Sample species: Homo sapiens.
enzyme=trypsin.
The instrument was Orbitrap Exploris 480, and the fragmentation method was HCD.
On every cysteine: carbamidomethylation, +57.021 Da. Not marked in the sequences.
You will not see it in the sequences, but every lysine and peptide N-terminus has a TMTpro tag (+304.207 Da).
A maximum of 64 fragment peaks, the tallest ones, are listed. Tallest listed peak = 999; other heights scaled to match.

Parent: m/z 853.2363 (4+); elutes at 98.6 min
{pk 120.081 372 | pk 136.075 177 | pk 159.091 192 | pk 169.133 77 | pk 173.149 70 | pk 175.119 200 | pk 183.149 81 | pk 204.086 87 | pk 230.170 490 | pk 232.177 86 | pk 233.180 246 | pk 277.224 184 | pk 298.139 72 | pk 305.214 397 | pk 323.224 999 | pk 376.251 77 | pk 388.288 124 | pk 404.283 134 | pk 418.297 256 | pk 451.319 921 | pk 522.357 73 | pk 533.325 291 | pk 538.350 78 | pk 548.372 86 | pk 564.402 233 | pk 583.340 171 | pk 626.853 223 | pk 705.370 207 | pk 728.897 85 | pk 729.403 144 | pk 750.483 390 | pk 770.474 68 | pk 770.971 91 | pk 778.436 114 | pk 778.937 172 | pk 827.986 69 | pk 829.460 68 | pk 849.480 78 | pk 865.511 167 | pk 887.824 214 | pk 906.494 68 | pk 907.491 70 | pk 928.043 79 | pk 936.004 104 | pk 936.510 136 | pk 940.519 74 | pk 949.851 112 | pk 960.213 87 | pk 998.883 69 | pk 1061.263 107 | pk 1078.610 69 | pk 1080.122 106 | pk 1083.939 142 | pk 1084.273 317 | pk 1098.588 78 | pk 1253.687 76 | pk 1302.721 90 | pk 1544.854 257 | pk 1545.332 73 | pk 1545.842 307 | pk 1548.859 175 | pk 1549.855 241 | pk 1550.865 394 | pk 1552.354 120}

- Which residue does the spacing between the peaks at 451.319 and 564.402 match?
  With a residue mass of 113.084, leucine or isoleucine (L/I) matches the gap of 113.083.

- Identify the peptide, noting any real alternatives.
  IDGDKDGFVTVDELKDWIK (99%)

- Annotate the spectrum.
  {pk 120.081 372 F immonium | pk 136.075 177 unassigned | pk 159.091 192 W immonium | pk 169.133 77 unassigned | pk 173.149 70 unassigned | pk 175.119 200 unassigned | pk 183.149 81 unassigned | pk 204.086 87 unassigned | pk 230.170 490 unassigned | pk 232.177 86 unassigned | pk 233.180 246 unassigned | pk 277.224 184 unassigned | pk 298.139 72 unassigned | pk 305.214 397 cleaved tag | pk 323.224 999 unassigned | pk 376.251 77 unassigned | pk 388.288 124 unassigned | pk 404.283 134 unassigned | pk 418.297 256 b1 | pk 451.319 921 y1 | pk 522.357 73 unassigned | pk 533.325 291 b2 | pk 538.350 78 unassigned | pk 548.372 86 unassigned | pk 564.402 233 y2 | pk 583.340 171 unassigned | pk 626.853 223 b6^2 | pk 705.370 207 b4 | pk 728.897 85 b8^2 | pk 729.403 144 b8^2 isotope | pk 750.483 390 y3 | pk 770.474 68 y7^2 | pk 770.971 91 y7^2 isotope | pk 778.436 114 b9^2 | pk 778.937 172 b9^2 isotope | pk 827.986 69 y8^2 | pk 829.460 68 unassigned | pk 849.480 78 unassigned | pk 865.511 167 y4 | pk 887.824 214 unassigned | pk 906.494 68 unassigned | pk 907.491 70 unassigned | pk 928.043 79 y10^2 | pk 936.004 104 b12^2 | pk 936.510 136 b12^2 isotope | pk 940.519 74 unassigned | pk 949.851 112 unassigned | pk 960.213 87 unassigned | pk 998.883 69 unassigned | pk 1061.263 107 unassigned | pk 1078.610 69 unassigned | pk 1080.122 106 unassigned | pk 1083.939 142 unassigned | pk 1084.273 317 unassigned | pk 1098.588 78 unassigned | pk 1253.687 76 unassigned | pk 1302.721 90 unassigned | pk 1544.854 257 unassigned | pk 1545.332 73 unassigned | pk 1545.842 307 unassigned | pk 1548.859 175 unassigned | pk 1549.855 241 unassigned | pk 1550.865 394 unassigned | pk 1552.354 120 unassigned}

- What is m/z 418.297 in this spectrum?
  The peak at m/z 418.297 is the ion b1, which here means the first residue (I), charge 1+.

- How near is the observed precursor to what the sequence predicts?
  Using the theoretical m/z of 853.2395, one obtains an error of -3.7 ppm.